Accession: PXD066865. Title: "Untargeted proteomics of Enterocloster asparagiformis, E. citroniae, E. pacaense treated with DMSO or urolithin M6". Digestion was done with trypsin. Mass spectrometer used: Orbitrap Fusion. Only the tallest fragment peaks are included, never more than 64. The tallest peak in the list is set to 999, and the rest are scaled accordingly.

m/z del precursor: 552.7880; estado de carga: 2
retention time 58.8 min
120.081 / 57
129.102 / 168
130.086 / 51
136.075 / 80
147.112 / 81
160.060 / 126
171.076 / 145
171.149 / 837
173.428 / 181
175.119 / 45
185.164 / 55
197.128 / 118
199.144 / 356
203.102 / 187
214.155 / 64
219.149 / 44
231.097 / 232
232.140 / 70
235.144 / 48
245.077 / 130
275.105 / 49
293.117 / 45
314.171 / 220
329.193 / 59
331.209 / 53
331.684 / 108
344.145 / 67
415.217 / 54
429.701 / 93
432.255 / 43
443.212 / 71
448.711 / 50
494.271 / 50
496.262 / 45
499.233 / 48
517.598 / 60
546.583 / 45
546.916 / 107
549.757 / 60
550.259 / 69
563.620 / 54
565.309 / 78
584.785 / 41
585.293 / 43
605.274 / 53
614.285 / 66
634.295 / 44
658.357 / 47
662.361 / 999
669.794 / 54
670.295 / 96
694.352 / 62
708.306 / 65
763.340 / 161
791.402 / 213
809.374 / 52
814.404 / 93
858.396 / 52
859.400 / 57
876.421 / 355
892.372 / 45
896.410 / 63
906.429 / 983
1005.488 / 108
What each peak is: 175.119 y1 | 232.140 y2 | 331.209 y3 | 494.271 y4 | 565.309 y5 | 662.361 y6 | 331.684 y6^2 | 791.402 y7 | 906.429 y8 | 199.144 b2 | 314.171 b3 | 443.212 b4 | 171.149 a2 | 415.217 a4 | 245.077 int DE | 344.145 int VDE | 136.075 imm Y
Matches:
1. VVDEPAYVGR, probability 99%
Mods: none; Precursor mass error: +0.3 ppm; Bonds covered: 8 of 9; Stretches of unproven order: none